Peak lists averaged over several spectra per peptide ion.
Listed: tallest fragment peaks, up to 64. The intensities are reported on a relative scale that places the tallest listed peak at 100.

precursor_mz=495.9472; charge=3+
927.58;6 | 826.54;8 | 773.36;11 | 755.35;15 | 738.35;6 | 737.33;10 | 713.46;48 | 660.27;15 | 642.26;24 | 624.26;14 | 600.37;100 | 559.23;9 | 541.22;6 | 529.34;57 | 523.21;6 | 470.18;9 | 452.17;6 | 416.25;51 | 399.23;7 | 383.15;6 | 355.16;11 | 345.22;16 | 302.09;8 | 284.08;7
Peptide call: EGDVSATLLALAGLR - secure
Mods: none | Monoisotopic mass: 1484.8199 Da | Cleavages seen: 8 of 14 | Residues whose order the peaks leave open: E1-D3, V4-A6, G13-R15
Fragment assignments:
600.37: y6
529.34: y5
416.25: y4
713.46: y7
642.26: b7-H2O
345.22: y3
755.35: b8-H2O
660.27: b7
773.36: b8
470.18: b5-H2O
559.23: b6
826.54: y8
302.09: b3
399.23: y4-NH3
284.08: b3-H2O
541.22: b6-H2O
927.58: y9
383.15: b4-H2O

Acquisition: Taxonomy: Zea mays. Tandem mass spectra were obtained by CID.